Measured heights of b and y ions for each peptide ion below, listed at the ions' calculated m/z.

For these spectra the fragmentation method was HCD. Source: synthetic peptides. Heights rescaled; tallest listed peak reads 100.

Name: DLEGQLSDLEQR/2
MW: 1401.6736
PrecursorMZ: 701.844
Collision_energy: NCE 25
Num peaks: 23
175.119 7 y1
229.118 61 b2
303.178 16 y2
358.161 30 b3
415.182 9 b4
432.220 21 y3
494.757 2 y8^2+
523.267 3 y9^2+
543.241 21 b5
545.304 16 y4
587.789 17 y10^2+
644.331 2 y11^2+
656.325 20 b6
660.331 28 y5
743.357 4 b7
747.363 100 y6
858.384 2 b8
860.447 69 y7
971.468 5 b9
988.506 12 y8
1045.527 59 y9
1100.511 1 b10
1174.570 16 y10

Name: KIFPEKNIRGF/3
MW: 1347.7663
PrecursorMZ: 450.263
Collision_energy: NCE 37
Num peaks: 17
166.086 6 y1
223.108 4 y2
242.186 3 b2
367.719 8 y6^2+
372.226 14 b6^2+
379.209 17 y3
389.255 7 b3
432.240 3 y7^2+
480.767 64 y8^2+
492.293 39 y4
554.301 15 y9^2+
606.336 100 y5
615.350 2 b5
734.431 57 y6
863.473 44 y7
960.526 53 y8
1107.595 1 y9

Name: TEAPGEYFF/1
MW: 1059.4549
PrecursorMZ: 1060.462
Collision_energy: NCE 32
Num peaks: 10
166.086 2 y1
231.098 25 b2
302.135 23 b3
313.155 19 y2
476.218 4 y3
585.251 13 b6
748.315 15 b7
759.335 100 y6
830.372 21 y7
895.383 6 b8

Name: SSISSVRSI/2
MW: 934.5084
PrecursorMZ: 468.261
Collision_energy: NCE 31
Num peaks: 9
132.102 7 y1
175.071 10 b2
288.155 4 b3
375.235 3 y3
474.303 6 y4
561.336 26 y5
648.367 100 y6
761.452 21 y7
848.484 3 y8

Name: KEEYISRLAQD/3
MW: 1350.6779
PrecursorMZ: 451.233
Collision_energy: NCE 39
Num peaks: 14
134.045 100 y1
258.145 29 b2
262.103 4 y2
387.187 29 b3
453.738 40 b7^2+
510.280 10 b8^2+
545.798 10 b9^2+
550.251 44 b4
602.326 5 y5
663.335 4 b5
689.358 26 y6
750.367 5 b6
906.468 4 b7
1019.552 3 b8

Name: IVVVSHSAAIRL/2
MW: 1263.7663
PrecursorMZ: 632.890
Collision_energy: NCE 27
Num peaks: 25
132.102 5 y1
213.160 56 b2
288.203 7 y2
312.228 51 b3
384.230 8 y7^2+
401.287 3 y3
411.297 10 b4
427.746 18 y8^2+
472.324 6 y4
477.280 36 y9^2+
498.329 5 b5
526.814 100 y10^2+
543.361 9 y5
567.343 10 b11^2+
576.348 41 y11^2+
630.393 32 y6
635.388 6 b6
722.420 5 b7
767.452 33 y7
793.457 2 b8
854.484 63 y8
864.494 3 b9
953.553 40 y9
977.578 4 b10
1052.621 37 y10

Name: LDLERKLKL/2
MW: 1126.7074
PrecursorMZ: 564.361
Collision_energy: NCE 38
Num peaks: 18
132.102 17 y1
229.118 50 b2
260.197 60 y2
342.202 7 b3
393.763 18 y6^2+
434.766 12 b7^2+
450.305 52 y7^2+
498.814 47 b8^2+
501.376 9 y4
507.819 76 y8^2+
627.346 22 b5
657.477 27 y5
755.441 100 b6
786.520 40 y6
868.525 62 b7
899.604 62 y7
996.620 12 b8
1014.631 100 y8

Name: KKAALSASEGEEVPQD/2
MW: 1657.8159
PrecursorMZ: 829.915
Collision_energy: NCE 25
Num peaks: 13
262.103 3 y2
359.156 100 y3
458.225 4 y4
512.355 2 b5
601.307 3 b12^2+
650.841 7 b13^2+
670.425 2 b7
699.367 4 b14^2+
763.396 8 b15^2+
886.499 2 b9
1072.563 2 b11
1201.606 5 b12
1300.674 43 b13

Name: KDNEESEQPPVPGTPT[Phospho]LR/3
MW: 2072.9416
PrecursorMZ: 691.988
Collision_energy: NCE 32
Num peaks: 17
175.119 13 y1
288.203 17 y2
411.199 27 y7^2+
480.699 10 b8^2+
529.225 11 b9^2+
557.786 16 y10^2+
566.270 4 y4
577.752 5 b10^2+
616.257 13 b5
703.289 11 b6
803.373 14 b15^2+
821.392 72 y7
832.332 19 b7
960.391 100 b8
1017.513 13 y9
1114.566 6 y10
1253.564 16 b11